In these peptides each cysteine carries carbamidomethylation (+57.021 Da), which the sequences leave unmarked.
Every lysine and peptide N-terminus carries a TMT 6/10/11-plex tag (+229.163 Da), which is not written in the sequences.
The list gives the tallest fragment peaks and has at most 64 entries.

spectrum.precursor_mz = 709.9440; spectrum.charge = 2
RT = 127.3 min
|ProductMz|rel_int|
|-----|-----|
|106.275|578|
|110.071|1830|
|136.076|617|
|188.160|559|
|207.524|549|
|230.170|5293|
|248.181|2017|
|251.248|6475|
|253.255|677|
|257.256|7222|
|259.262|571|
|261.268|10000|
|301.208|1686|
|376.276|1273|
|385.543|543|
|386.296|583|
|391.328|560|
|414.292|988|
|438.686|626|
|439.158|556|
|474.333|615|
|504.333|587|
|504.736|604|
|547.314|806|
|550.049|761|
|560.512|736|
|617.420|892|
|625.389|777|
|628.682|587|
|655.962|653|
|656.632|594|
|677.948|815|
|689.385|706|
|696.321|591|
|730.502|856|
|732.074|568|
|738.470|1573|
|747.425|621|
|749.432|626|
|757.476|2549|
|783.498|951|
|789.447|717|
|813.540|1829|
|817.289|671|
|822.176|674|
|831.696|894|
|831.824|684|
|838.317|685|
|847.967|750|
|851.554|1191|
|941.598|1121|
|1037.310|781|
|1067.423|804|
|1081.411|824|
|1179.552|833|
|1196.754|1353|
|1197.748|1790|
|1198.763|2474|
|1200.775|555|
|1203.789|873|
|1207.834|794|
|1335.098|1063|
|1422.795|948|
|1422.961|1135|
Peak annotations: 376.276 y1 +K | 504.333 y2 +Q | 617.420 y3 +I | 730.502 y4 +L | 301.208 b1 +A | 414.292 b2 +L | 689.385 b4 +QM[+15.9949] | 813.540 y5-CH4SO | 941.598 y6-CH4SO | 625.389 b4-CH4SO | 738.470 b5-CH4SO | 851.554 b6-CH4SO | 386.296 a2 | 677.948 p-CH4SO²⁺ | 230.170 whole tag
ID: ALQM[+15.9949]LIQK 90%
Chemical formula: C58[13C]8H117N13[15N]2O16S; Calculated mass: 1417.8733 Da; Mass error: +0.1 ppm; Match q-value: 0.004; Order not fixed by the main ion series: Q3-M4

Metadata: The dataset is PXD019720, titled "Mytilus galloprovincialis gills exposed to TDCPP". The sample was sourced from Mytilus galloprovincialis. The sample: run type: fraction series; material: gills; mixed conditions: control, solvent control (acetone) and TDCPP 10 µg/L at 7 and 28 days; extract: high pH reversed-phase peptide fraction; fraction: fraction 8. Protease used: trypsin. Spectrometer: LTQ Orbitrap Elite.